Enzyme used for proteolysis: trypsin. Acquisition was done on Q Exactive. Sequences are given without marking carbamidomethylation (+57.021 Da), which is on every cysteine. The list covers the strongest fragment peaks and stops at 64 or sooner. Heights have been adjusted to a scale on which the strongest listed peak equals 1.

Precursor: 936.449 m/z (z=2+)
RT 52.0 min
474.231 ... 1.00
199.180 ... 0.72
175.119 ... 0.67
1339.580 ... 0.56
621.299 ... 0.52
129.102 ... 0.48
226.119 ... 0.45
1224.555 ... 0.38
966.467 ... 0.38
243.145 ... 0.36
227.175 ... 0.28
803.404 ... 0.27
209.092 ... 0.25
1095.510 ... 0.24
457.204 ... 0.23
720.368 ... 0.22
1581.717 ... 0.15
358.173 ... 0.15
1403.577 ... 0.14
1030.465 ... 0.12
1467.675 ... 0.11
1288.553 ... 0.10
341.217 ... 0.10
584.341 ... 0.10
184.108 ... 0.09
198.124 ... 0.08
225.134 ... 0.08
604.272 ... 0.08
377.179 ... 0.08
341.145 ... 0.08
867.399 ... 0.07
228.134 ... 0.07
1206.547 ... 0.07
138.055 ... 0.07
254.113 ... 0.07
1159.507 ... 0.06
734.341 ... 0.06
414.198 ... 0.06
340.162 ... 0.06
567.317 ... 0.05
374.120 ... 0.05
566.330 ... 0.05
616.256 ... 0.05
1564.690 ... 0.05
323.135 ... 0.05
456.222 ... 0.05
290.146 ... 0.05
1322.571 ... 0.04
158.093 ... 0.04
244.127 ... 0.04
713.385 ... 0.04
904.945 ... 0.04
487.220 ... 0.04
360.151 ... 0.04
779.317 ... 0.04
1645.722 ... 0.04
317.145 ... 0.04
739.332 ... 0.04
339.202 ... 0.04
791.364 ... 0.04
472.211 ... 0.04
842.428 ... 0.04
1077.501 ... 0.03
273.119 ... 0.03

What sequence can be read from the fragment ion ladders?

The neutral mass of the precursor (m/z 936.449, 2+) is 1870.883 Da.

Series: y; read from: C-terminus; start: water plus a proton (19.018):
y1 175.119: +156.101 = R
y2 290.146: +115.027 = D
y3 377.179: +87.033 = S
y4 474.231: +97.052 = P
y5 621.299: +147.068 = F
y6 720.368: +99.069 = V
y7 867.399: +147.031 = M(+15.99)
y8 1030.465: +163.066 = Y
y9 1159.507: +129.042 = E
y10 1288.553: +129.046 = E
y11 1403.577: +115.024 = D
y13 1645.722: +242.145 = a mass that would fit E + L/I, or K + N
Spacing between the final y ion and MH+: 226.17 = a mass that would fit L/I + L/I

b series, read from the N-terminus, starting from a proton (1.007):
b2 227.175: +226.168 = a mass that would fit L/I + L/I
b3 341.217: +114.042 = N
b5 584.341: +243.124 = a mass that would fit D + K, or R + S
b6 713.385: +129.044 = E
b7 842.428: +129.043 = E

Given the precursor mass, the b ion at 341.217 and the y ion at 1403.577 break bonds that are 128.10 apart: K

These singly charged ions give only part of the sequence: <226.168>NKDEEYM[Oxidation]VFPSDR.

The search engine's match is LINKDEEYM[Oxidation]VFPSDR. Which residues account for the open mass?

226.168 = LI (calculated 226.168)
Calculated mass 1870.877 Da; observed 1870.883 Da.

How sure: 0.99
Annotated peaks:
ion	m/z
y1-NH3	158.093
y1	175.119
a2	199.180
b2	227.175
IN internal	228.134
NK internal	243.145
KD internal	244.127
y2-NH3	273.119
y2	290.146
b3	341.217
NKD internal	358.173
y3-NH3	360.151
DEE internal	374.120
y3	377.179
y4-H2O	456.222
y4-NH3	457.204
y4	474.231
b5-H2O	566.330
b5-NH3	567.317
b5	584.341
y5-NH3	604.272
y5	621.299
b6	713.385
y6	720.368
y7-CH4SO	803.404
b7	842.428
y7	867.399
y8-CH4SO	966.467
y8	1030.465
y9-CH4SO	1095.510
y9	1159.507
y10-CH4SO	1224.555
y10	1288.553
y11-CH4SO	1339.580
y11	1403.577
y12-CH4SO	1467.675
y13-CH4SO	1581.717
y13	1645.722